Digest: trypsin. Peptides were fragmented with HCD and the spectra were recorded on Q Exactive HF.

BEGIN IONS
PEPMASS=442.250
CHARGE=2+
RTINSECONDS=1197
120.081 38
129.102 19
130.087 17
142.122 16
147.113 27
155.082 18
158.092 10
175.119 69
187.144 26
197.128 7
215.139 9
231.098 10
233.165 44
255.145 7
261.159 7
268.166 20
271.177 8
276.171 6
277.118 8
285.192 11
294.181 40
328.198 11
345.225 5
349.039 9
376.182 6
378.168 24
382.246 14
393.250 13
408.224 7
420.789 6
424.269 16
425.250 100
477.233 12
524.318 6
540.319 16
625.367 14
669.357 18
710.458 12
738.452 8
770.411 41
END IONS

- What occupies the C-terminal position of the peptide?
  K = lysine.

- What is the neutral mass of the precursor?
  First m/z − 1.00728, then × 2: 882.485 Da.

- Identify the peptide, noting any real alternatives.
  ITEFVFK (secure, 99%)

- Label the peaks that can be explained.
  770.411 y6, 294.181 y2, 120.081 immonium F, 147.113 y1, 187.144 a2, 378.168 int. TEF, 129.102 y1-18, 669.357 y5, 130.087 y1-17, 540.319 y4, 393.250 y3, 477.233 int. TEFV, 215.139 b2, 197.128 b2-18, 276.171 y2-18

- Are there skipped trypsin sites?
  No, none.

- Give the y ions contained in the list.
  y1, y2, y3, y4, y5 and y6.

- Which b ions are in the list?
  b2.

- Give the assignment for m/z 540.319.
  The signal at m/z 540.319 corresponds to y4, namely the last 4 residues (FVFK), charge 1+.